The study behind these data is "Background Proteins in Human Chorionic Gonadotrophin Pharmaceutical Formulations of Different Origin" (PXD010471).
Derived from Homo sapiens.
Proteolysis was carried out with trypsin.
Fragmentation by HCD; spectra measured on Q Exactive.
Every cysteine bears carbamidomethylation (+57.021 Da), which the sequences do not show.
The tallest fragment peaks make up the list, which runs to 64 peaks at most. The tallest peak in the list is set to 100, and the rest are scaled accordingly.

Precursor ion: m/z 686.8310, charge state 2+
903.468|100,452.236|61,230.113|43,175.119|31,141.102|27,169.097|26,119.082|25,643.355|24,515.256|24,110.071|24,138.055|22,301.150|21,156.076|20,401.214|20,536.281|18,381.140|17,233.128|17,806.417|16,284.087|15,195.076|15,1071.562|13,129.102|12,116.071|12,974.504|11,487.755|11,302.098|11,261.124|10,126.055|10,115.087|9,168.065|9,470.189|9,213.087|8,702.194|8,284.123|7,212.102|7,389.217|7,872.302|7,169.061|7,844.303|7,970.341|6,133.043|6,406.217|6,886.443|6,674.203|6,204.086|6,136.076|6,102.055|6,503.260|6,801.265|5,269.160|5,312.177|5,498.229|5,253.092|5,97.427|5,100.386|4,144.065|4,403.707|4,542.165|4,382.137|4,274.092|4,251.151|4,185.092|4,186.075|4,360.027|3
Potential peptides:
1. EGDPAPYKNPER (confidence 99%)
Mods: none; Theoretical neutral mass: 1371.6419 Da; Precursor error: +4.0 ppm; Matched intensity: 62%; Bonds covered: 8 of 11; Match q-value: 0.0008; Taxon: Homo sapiens; Neutral mass: 1371.647 Da; Order not fixed by the main ion series: E1-D3, P10-E11
Identified fragments: 903.468 [y7]; 452.236 [y7++]; 175.119 [y1]; 141.102 [internal-PA-CO]; 169.097 [internal-PA]; 643.355 [y5]; 515.256 [y4]; 401.214 [y3]; 536.281 [y9++]; 381.140 [b4-H2O]; 233.128 [internal-PY-CO]; 806.417 [y6]; 284.087 [b3-H2O]; 1071.562 [y9]; 974.504 [y8]; 487.755 [y8++]; 302.098 [b3]; 261.124 [internal-PY]; 470.189 [b5]; 213.087 [internal-DP]; 284.123 [internal-DPA]; 212.102 [internal-NP]; 389.217 [internal-PYK]; 169.061 [b2-H2O]; 886.443 [y7-NH3]; 136.076 [immonium Y]; 102.055 [a1]; 503.260 [internal-PYKN]; 498.229 [y4-NH3]; 403.707 [y6++]; 185.092 [internal-DP-CO]